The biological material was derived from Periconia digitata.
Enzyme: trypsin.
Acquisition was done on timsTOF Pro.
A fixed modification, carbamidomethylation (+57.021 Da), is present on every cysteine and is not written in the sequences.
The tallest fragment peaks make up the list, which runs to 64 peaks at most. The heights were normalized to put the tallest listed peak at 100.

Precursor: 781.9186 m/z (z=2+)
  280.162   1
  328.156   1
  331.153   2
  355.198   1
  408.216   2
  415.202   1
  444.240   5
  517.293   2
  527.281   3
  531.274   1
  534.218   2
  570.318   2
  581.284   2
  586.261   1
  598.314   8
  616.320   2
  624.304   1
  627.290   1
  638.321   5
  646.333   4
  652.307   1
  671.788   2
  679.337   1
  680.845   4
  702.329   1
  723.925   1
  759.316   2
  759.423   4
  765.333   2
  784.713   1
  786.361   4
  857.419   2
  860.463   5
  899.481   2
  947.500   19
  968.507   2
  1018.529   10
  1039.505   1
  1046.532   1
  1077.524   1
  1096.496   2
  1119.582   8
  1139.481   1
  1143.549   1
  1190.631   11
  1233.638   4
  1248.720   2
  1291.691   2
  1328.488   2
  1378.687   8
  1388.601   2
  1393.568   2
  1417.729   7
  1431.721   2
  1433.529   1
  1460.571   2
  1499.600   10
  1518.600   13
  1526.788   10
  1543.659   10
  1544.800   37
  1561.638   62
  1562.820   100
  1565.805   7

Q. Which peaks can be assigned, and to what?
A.
y5	517.293
y6 +E	646.333
y7 +L	759.423
y8 +T	860.463
y9 +S	947.500
y10 +A	1018.529
y11 +T	1119.582
y12 +A	1190.631
y13 +T	1291.691
y14 +S	1378.687
b5	444.240
b7 +TA	616.320
b11	1046.532
y14-H2O^2	680.845
y15-H2O	1431.721
b4-H2O	355.198
b6-H2O	527.281
b7-H2O	598.314
b10-H2O	899.481
parent	1562.820

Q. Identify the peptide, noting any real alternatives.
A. IASTATASTLEEAVAK
Match probability: 99%

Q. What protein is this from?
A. phosphoribosylamine--glycine ligase (PDIGIT_LOCUS6912, A0A9W4XMF2), residues 406 to 421.

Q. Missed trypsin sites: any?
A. None were missed.